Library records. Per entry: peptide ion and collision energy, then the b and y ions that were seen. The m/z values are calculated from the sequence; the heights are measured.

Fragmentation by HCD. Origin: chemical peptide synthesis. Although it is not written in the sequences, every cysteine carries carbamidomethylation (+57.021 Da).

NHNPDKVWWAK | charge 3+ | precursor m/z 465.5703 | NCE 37
147.113	36	y1
218.150	35	y2
252.109	100	b2
366.152	29	b3
403.201	2	b7²⁺
404.229	31	y3
466.753	2	y7²⁺
515.279	6	y8²⁺
578.232	6	b5
590.309	33	y4
640.830	2	y10²⁺
689.377	11	y5
706.327	2	b6
817.472	4	y6
932.499	5	y7
1029.552	1	y8

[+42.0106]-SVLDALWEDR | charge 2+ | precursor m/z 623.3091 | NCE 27
175.119	8	y1
229.118	34	b2
290.146	16	y2
342.202	40	b3
419.188	35	y3
457.229	41	b4
509.254	16	y8²⁺
528.266	68	b5
558.788	6	y9²⁺
605.268	100	y4
641.350	24	b6
718.352	47	y5
789.389	43	y6
827.430	5	b7
904.416	100	y7
1017.500	29	y8
1116.568	2	y9

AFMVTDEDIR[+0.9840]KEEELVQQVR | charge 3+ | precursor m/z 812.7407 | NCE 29
175.119	19	y1
219.113	100	b2
274.187	5	y2
350.153	76	b3
402.246	11	y3
449.222	7	b4
530.305	52	y4
550.269	5	b5
629.373	44	y5
707.886	5	y11²⁺
742.457	28	y6
764.428	4	y12²⁺
871.500	21	y7
886.463	15	y14²⁺
943.976	17	y15²⁺
994.500	56	y16²⁺
1000.542	16	y8
1044.034	31	y17²⁺
1109.555	24	y18²⁺
1129.585	28	y9
1257.680	39	y10

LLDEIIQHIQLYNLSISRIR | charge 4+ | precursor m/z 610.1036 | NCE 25
227.175	16	b2
342.202	4	b3
471.245	4	b4
538.311	2	b9²⁺
581.000	2	y14³⁺
584.329	2	b5
617.867	2	y10²⁺
618.695	13	y15³⁺
656.390	9	y16³⁺
681.896	4	y11²⁺
699.404	12	y17³⁺
737.746	100	y18³⁺
775.441	16	y19³⁺
806.968	4	y13²⁺
870.997	5	y14²⁺
927.539	2	y15²⁺

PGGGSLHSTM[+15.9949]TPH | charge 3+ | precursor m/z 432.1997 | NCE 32
155.081	16	b2
156.077	83	y1
212.103	8	b3
253.130	100	y2
269.124	14	b4
303.653	21	b7²⁺
354.177	9	y3
356.156	17	b5
413.679	22	y7²⁺
469.241	12	b6
471.211	5	b10²⁺
501.213	6	y4
570.759	12	y11²⁺
599.269	37	y12²⁺
689.292	27	y6
826.351	17	y7

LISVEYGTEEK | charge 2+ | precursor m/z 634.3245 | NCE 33
147.113	3	y1
227.175	33	b2
276.155	7	y2
314.207	10	b3
405.198	6	y3
506.246	7	y4
563.267	22	y5
726.330	31	y6
855.373	34	y7
954.441	13	y8
1041.474	100	y9
1154.558	6	y10

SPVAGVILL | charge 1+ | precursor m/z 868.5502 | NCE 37
185.092	40	b2
245.186	8	y2
284.160	62	b3
355.198	32	b4
412.219	100	b5
511.287	69	b6
624.372	8	b7

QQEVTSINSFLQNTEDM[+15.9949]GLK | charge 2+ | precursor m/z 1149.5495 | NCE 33
147.113	21	y1
257.124	69	b2
260.197	5	y2
317.218	26	y3
386.167	100	b3
464.254	72	y4
485.235	36	b4
579.281	49	y5
586.283	18	b5
673.315	15	b6
708.323	28	y6
809.371	38	y7
907.435	8	y16²⁺
923.414	72	y8
987.474	31	b9
1051.472	38	y9
1164.557	59	y10
1247.627	26	b11
1311.625	21	y11
1398.657	28	y12
1512.700	46	y13
1625.784	13	y14

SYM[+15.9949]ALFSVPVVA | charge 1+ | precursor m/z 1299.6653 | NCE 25
189.123	3	y2
385.245	66	y4
398.138	12	b3
469.175	51	b4
484.313	16	y5
571.345	3	y6
582.259	100	b5
718.413	6	y7
729.328	84	b6
816.360	43	b7
915.428	39	b8
1012.481	2	b9
1111.549	3	b10
1210.618	2	b11

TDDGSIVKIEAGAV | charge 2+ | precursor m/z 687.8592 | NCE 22
118.086	22	y1
189.123	31	y2
217.082	27	b2
246.145	23	y3
317.182	23	y4
332.109	17	b3
389.130	10	b4
446.225	9	y5
476.162	22	b5
529.772	3	b10²⁺
559.309	6	y6
565.290	8	b11²⁺
589.246	26	b6
593.801	35	b12²⁺
629.320	100	b13²⁺
687.404	71	y7
786.472	62	y8
816.410	5	b8
899.556	26	y9
929.494	11	b9
986.588	11	y10
1043.609	11	y11
1058.536	28	b10
1129.573	31	b11
1158.636	20	y12
1186.595	22	b12
1257.632	17	b13

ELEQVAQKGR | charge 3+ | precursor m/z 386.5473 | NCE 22
180.621	3	y3²⁺
232.140	5	y2
243.134	3	b2
244.651	4	y4²⁺
280.169	60	y5²⁺
329.703	58	y6²⁺
360.235	6	y3
393.733	55	y7²⁺
458.254	100	y8²⁺
488.294	5	y4
514.796	7	y9²⁺
559.331	10	y5
658.399	4	y6

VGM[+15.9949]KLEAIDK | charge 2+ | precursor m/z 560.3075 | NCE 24
147.113	49	y1
157.097	7	b2
262.140	59	y2
304.133	13	b3
375.224	13	y3
432.228	16	b4
446.261	32	y4
482.263	60	y8²⁺
487.255	9	b9²⁺
510.773	100	y9²⁺
545.312	12	b5
575.304	26	y5
674.354	25	b6
688.388	43	y6
745.391	13	b7
816.483	30	y7
858.475	38	b8
963.518	3	y8
973.502	47	b9
1020.539	6	y9

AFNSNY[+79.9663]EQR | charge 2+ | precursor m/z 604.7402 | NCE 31
175.119	17	y1
219.113	46	b2
303.178	22	y2
333.156	10	b3
395.150	2	y5²⁺
420.188	4	b4
432.220	17	y3
438.666	10	y6²⁺
495.687	13	y7²⁺
569.222	5	y8²⁺
675.250	37	y4
789.293	48	y5
876.325	98	y6
990.368	100	y7